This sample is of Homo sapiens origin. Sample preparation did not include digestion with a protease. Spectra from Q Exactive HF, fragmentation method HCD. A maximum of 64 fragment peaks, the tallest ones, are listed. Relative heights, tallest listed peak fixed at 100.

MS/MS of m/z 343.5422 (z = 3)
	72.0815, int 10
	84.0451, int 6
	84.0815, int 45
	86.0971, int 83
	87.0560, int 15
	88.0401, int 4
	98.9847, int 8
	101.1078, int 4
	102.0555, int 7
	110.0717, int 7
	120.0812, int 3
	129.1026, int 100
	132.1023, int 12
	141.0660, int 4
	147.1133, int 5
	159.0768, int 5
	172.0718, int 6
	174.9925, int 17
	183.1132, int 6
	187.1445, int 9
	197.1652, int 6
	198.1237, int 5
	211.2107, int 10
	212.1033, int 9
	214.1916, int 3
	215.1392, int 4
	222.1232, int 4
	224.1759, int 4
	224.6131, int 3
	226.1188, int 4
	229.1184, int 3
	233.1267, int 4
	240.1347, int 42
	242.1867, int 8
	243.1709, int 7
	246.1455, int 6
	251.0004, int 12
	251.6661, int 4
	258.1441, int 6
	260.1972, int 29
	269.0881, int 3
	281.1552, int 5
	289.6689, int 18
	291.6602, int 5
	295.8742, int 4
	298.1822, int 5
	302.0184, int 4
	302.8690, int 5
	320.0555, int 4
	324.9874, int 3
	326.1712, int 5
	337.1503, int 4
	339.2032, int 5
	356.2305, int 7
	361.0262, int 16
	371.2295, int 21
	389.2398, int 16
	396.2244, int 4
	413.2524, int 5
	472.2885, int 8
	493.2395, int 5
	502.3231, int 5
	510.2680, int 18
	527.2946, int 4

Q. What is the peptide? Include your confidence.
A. KLNGNLEKI (0.99)

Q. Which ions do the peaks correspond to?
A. 84.0451 immonium E-H2O, 84.0815 immonium K-NH3, 86.0971 immonium L/I, 87.0560 immonium N, 101.1078 a1, 102.0555 immonium E, 132.1023 y1, 198.1237 b4-H2O++, 214.1916 a2, 224.1759 b2-H2O, 242.1867 b2, 243.1709 y2-NH3, 251.6661 y4++, 260.1972 y2, 339.2032 b3-NH3, 356.2305 b3, 371.2295 y3-H2O, 389.2398 y3, 396.2244 b4-NH3, 413.2524 b4, 502.3231 y4, 510.2680 b5-NH3, 527.2946 b5

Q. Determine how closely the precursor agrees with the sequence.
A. Theoretical m/z 343.5415; mass error +2.1 ppm.

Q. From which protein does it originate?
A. Kinesin-like protein KIF11 (KIF11, P52732), residues 803 to 811.

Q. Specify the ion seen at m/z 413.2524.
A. Ion b4 is the peak at m/z 413.2524: the first 4 residues (KLNG), charge 1+.

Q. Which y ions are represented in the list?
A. y1, y2, y3 and y4.